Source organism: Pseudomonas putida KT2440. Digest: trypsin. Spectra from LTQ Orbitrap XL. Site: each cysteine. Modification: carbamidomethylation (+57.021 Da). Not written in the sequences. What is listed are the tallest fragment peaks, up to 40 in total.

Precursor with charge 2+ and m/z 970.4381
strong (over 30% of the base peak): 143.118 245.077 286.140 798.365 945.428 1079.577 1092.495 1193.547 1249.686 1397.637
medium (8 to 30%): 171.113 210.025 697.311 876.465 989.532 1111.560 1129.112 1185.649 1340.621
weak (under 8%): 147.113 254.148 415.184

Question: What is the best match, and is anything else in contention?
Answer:
1. GLDEQGFTFFTNYDSAK	very strong

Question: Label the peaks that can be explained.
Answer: y12 = 1397.64; y10 = 1193.55; y8 = 945.43; y9 = 1092.50; b3 = 286.14; internal DE = 245.08; y7 = 798.37; a2 = 143.12; y11 = 1340.62; b2 = 171.11; y6 = 697.31; b4 = 415.18; y1 = 147.11

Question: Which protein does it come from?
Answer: Pyridoxine/pyridoxamine 5'-phosphate oxidase (pdxH, Q88NS5), residues 70 to 86.